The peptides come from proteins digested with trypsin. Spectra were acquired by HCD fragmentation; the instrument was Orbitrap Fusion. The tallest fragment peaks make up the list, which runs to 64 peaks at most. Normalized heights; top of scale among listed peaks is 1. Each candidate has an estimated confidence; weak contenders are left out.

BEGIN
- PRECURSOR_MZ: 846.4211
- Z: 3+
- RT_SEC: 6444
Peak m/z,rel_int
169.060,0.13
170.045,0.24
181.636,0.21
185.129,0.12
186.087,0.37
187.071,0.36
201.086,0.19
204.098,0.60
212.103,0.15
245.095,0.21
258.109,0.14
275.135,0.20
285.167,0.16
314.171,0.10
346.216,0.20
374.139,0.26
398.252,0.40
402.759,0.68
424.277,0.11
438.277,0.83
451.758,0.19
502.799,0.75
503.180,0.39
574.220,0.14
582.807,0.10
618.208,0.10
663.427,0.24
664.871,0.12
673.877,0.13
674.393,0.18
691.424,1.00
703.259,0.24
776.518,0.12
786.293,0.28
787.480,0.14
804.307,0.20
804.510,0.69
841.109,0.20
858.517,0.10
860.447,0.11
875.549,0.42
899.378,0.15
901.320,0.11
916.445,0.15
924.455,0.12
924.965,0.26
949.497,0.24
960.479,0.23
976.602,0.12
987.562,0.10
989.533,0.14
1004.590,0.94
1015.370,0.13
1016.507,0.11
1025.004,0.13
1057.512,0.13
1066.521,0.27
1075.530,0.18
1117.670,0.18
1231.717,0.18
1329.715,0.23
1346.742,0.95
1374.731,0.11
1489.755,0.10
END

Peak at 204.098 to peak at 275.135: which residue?
It works out to 71.037, which fits alanine (A) (residue mass 71.037).

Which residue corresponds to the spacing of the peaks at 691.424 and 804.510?
That is a gap of 113.086, so it matches leucine or isoleucine (L/I) (residue mass 113.084).

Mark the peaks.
{"204.098": "y2 +NA", "275.135": "y3 +A", "285.167": "b2 +QR", "398.252": "b3 +I", "691.424": "b6 +PPV", "346.216": "b6^2", "804.510": "b7 +L", "402.759": "b7^2", "875.549": "b8 +A", "438.277": "b8^2", "1004.590": "b9 +E", "502.799": "b9^2", "1117.670": "b10 +L", "1231.717": "b11 +N", "1346.742": "b12 +D", "673.877": "b12^2", "860.447": "b15^2 +PM(ox)E", "924.965": "b16^2 +E", "960.479": "b17^2 +A", "1025.004": "b18^2 +E", "1075.530": "b19^2 +T", "186.087": "y2-H2O", "187.071": "y2-NH3", "258.109": "y3-NH3", "674.393": "b6-NH3", "787.480": "b7-NH3", "858.517": "b8-NH3", "987.562": "b9-NH3", "1329.715": "b12-NH3", "664.871": "b12-H2O^2", "916.445": "b16-NH3^2", "1066.521": "b19-H2O^2", "663.427": "a6", "776.518": "a7", "185.129": "int(LA)", "201.086": "int(AE)", "245.095": "int(PM(ox))", "314.171": "int(LAE)", "374.139": "int(PM(ox)E)", "503.180": "int(PM(ox)EE)", "574.220": "int(PM(ox)EEA)", "703.259": "int(PM(ox)EEAE)"}

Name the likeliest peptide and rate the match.
QRIPPVLAELNDPM(ox)EEAETIANA, 99%

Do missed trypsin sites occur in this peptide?
Uncut after R2; total 1.